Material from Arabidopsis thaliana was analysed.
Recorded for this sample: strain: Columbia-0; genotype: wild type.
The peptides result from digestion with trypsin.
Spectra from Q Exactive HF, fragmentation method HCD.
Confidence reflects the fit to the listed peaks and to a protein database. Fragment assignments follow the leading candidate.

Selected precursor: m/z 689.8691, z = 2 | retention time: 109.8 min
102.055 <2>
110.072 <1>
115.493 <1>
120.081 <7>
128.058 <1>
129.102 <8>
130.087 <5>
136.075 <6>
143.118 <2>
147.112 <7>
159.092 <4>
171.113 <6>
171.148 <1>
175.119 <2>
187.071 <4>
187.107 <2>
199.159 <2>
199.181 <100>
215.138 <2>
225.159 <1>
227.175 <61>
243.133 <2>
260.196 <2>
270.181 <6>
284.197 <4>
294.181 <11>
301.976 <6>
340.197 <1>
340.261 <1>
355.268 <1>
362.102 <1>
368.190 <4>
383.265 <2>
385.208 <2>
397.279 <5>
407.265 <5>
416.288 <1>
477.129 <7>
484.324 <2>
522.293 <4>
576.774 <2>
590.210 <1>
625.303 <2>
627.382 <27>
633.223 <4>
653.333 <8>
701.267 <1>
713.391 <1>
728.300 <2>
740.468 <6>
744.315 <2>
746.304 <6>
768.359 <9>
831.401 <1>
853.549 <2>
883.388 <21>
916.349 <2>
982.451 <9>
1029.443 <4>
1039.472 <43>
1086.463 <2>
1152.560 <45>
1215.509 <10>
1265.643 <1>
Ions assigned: {"y1": 147.112, "y2": 294.181, "y3": 407.265, "y4": 522.293, "y5": 653.333, "y6": 768.359, "y7": 883.388, "y8": 982.451, "y9": 1039.472, "y10": 1152.560, "y11": 1265.643, "b2": 227.175, "b3": 340.261, "b4": 397.279, "y1-18": 129.102, "y1-17": 130.087, "a2": 199.181, "int LG-28": 143.118, "int LG": 171.113, "int LGV": 270.181, "int ILG": 284.197, "int DDM": 362.102, "int ILGV": 383.265, "int LGVD": 385.208, "int DDMD": 477.129, "imm(F)": 120.081}
Putative peptide: IILGVDDMDIFK
Confidence: 50%
Lower-ranked matches: LILGVDDMDIFK (50%)
Mass alone cannot separate the I and L versions.
Observed mass: 1377.724 Da
Likely interfering peptide: DGWFHTGDIGEILPNGVLK/3 at m/z 690.02, with y2 260.196, y4 416.288, y6 627.382, y7 740.468, y8 853.549, b9 1029.443, b10 1086.463, b11 1215.509